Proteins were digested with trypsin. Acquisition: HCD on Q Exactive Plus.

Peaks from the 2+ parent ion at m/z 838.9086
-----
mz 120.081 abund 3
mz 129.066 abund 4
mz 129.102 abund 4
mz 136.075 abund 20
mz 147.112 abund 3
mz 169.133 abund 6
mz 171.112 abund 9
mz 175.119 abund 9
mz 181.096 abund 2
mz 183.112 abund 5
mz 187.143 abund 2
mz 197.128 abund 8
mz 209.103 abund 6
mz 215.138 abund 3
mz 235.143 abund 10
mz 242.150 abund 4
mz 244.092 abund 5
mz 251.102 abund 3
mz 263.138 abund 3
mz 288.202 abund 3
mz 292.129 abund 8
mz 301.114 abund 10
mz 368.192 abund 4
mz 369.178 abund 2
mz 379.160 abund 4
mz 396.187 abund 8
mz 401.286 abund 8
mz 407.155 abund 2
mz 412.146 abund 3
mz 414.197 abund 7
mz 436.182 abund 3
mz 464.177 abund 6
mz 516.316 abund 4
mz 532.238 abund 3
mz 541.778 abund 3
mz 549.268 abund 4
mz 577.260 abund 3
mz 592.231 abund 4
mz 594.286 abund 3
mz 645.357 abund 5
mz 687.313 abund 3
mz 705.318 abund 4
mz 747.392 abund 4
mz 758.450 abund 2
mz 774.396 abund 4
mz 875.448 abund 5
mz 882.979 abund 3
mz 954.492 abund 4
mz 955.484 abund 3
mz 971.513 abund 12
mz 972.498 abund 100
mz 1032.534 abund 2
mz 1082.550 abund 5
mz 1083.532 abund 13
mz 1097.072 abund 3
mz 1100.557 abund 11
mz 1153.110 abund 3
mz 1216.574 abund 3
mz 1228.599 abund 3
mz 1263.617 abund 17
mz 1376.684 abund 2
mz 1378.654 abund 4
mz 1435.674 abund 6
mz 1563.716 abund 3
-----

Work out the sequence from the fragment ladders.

The precursor sits at m/z 838.9086 with charge 2+, so the neutral mass is 1675.803 Da.

Starting from water plus a proton (19.018), the y series reads from the C-terminus:
y1 175.119: +156.101 = R
y2 288.202: +113.083 = L/I
y3 401.286: +113.084 = L/I
y4 516.316: +115.030 = D
y5 645.357: +129.041 = tentatively E
y6 774.396: +129.039 = E
y7 875.448: +101.052 = T
y8 972.498: +97.050 = P
y9 1100.557: +128.059 = Q
y10 1263.617: +163.060 = Y
y11 1378.654: +115.037 = D
y12 1435.674: +57.020 = G
y(n) 1563.716: +128.042 = a gap that could be Q, or A + G
What remains between the final y ion and the whole peptide (MH+)? 113.09 = L/I

The b series goes from the N-terminus, and its starting value is a proton (1.007):
b2 171.112: +170.105 = a gap that could be A + V, or G + L/I
b3 242.150: +71.038 = A
b5 414.197: +172.047 = a gap that could be D + G
b6 577.260: +163.063 = Y
b7 705.318: +128.058 = Q

Between the cleavages of b 171.112 and y 1563.716, by the precursor mass: 57.01 = G

The steps fix LGAGDYQPTE<gap 129.041>DLLR, where a mass stands for residues that they leave open. Any L could be I.

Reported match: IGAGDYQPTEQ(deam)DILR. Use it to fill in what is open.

Q(deam) weighs 129.043, for the gap of 129.041.
Whole peptide: calculated 1675.805 Da, measured 1675.803.

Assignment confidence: almost certain, 99%
Matched peaks:
- 175.119: y1
- 288.202: y2
- 401.286: y3
- 516.316: y4
- 645.357: y5
- 774.396: y6
- 875.448: y7
- 972.498: y8
- 1100.557: y9
- 1263.617: y10
- 1378.654: y11
- 1435.674: y12
- 1563.716: y14
- 171.112: b2
- 242.150: b3
- 414.197: b5
- 577.260: b6
- 705.318: b7
- 954.492: y8-H2O
- 1082.550: y9-H2O
- 1083.532: y9-NH3
- 541.778: y9-H2O^2+
- 396.187: b5-H2O
- 687.313: b7-H2O
- 549.268: a6
- 129.066: GA internal
- 244.092: AGD internal
- 292.129: YQ internal
- 301.114: GAGD internal
- 407.155: DYQ internal
- 464.177: GDYQ internal
- 136.075: imm(Y)